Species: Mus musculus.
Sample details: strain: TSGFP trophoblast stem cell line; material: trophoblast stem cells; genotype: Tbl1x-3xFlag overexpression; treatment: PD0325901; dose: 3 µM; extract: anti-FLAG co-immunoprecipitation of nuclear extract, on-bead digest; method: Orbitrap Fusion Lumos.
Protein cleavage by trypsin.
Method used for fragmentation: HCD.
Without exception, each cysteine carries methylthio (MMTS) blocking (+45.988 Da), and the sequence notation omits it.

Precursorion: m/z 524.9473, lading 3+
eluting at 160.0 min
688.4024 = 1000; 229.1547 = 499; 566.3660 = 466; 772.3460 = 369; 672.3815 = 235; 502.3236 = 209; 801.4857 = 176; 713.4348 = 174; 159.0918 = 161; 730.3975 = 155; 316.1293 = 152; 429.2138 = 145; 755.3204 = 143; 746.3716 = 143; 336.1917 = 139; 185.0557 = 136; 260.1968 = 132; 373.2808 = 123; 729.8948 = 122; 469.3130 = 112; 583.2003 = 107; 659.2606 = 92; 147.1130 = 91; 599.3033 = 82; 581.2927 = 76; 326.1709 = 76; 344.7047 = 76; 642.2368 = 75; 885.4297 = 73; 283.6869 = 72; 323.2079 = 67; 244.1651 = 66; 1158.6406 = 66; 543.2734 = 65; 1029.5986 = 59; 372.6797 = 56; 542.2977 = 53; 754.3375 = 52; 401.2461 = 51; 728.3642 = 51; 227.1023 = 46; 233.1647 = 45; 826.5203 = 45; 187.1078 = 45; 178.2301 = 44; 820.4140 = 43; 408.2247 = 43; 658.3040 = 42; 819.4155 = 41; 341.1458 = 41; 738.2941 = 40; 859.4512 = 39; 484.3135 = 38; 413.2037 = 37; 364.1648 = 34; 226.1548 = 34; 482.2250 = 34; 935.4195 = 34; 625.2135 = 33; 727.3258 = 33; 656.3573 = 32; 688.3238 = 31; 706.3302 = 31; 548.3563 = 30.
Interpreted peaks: {"y1": 147.1130, "y2": 260.1968, "y3": 373.2808, "y4": 502.3236, "y5": 688.4024, "y5(2+)": 344.7047, "y6": 801.4857, "y6(2+)": 401.2461, "y8": 1029.5986, "y9": 1158.6406, "y11(2+)": 672.3815, "y12(2+)": 729.8948, "b6": 659.2606, "b7": 772.3460, "b8": 885.4297, "y4-H2O": 484.3135, "y5-NH3(2+)": 336.1917, "b6-NH3": 642.2368, "b7-H2O": 754.3375, "b7-NH3": 755.3204, "internal WE": 316.1293, "internal IWE": 429.2138, "internal LIWE": 542.2977, "immonium W": 159.0918, "y12(2+) M+1": 730.3975}
Candidate: NN[Deamidated]GKEDLIWEILK
Assignment confidence: high
Next best: nothing close
Molecular formula: C71H113N17O23
Calculated monoisotopic mass: 1571.8195 Da
Precursor mass error: +0.3 ppm
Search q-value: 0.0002
Protein's organism: Mus musculus
Precursor neutral mass: 1571.820 Da
Residues the ladder does not order: G3-K4